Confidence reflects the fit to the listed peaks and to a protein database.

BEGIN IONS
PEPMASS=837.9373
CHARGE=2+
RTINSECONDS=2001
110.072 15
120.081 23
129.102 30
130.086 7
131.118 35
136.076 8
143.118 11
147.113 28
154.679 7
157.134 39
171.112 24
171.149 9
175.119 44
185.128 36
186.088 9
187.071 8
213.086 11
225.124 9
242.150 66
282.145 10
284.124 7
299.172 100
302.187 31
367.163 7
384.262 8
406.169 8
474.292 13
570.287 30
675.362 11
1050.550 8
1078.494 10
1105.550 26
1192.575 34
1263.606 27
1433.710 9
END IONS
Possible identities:
* LQGLASGGSTQSNDLVK | 0.99
Mods: none | Theoretical neutral mass: 1673.8584 Da | Explained intensity: 65% | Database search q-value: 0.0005 | From protein: Aspartyl protease (PTTT1_LOCUS18853, A0A8J9TBA1) | Protein positions: 141-157 | Organism: Phaeodactylum tricornutum | Neutral mass: 1673.860 Da | Order not fixed by the main ion series: L1-Q2, G7-Q11, S12-N13, D14-V16
Peak identities: 129.102 [y1-H2O]; 130.086 [y1-NH3]; 143.118 [GL-CO internal]; 147.113 [y1]; 157.134 [LA-CO internal]; 171.112 [GL internal]; 185.128 [LA internal]; 186.088 [QG internal]; 225.124 [b2-NH3]; 242.150 [b2]; 282.145 [b3-NH3]; 299.172 [b3]; 474.292 [y4]; 675.362 [y6]; 1105.550 [y11]; 1192.575 [y12]; 1263.606 [y13]; 1433.710 [y15]

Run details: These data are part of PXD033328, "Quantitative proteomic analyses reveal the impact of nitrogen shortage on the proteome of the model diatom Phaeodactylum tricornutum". Species sampled: Phaeodactylum tricornutum. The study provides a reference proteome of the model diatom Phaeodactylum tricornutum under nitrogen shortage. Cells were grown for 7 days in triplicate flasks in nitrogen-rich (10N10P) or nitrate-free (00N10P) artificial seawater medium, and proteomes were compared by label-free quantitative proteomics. Sample details: strain: Pt1 CCMP2561; material: cells; time: 7 days. Proteolytic enzyme: trypsin. Data were collected with HCD fragmentation on Q Exactive HF.